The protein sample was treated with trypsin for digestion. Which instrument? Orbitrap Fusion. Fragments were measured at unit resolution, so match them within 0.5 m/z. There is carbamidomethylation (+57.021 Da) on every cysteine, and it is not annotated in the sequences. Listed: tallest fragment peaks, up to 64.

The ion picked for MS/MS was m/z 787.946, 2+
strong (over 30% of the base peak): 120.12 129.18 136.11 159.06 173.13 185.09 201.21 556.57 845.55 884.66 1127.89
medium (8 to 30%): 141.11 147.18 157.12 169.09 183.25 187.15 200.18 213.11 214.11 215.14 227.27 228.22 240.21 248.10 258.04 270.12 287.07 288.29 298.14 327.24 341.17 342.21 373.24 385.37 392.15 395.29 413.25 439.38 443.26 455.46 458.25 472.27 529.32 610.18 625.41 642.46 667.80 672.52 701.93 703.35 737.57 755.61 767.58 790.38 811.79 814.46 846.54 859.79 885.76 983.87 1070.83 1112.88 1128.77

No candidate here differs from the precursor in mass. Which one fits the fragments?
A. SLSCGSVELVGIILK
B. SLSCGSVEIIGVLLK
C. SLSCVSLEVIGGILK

B - SLSCGSVEIIGVLLK.

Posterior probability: 0.99
Fragment matches: y1 147.18, y3 373.24, y4 472.27, y5 529.32, y6 642.46, y7 755.61, y8 884.66, y10 1070.83, y11 1127.89, b2 201.21, b3 288.29, y1-H2O 129.18, y6-NH3 625.41, b2-H2O 183.25, b3-H2O 270.12, a2 173.13, y8 isotope 885.76, y11 isotope 1128.77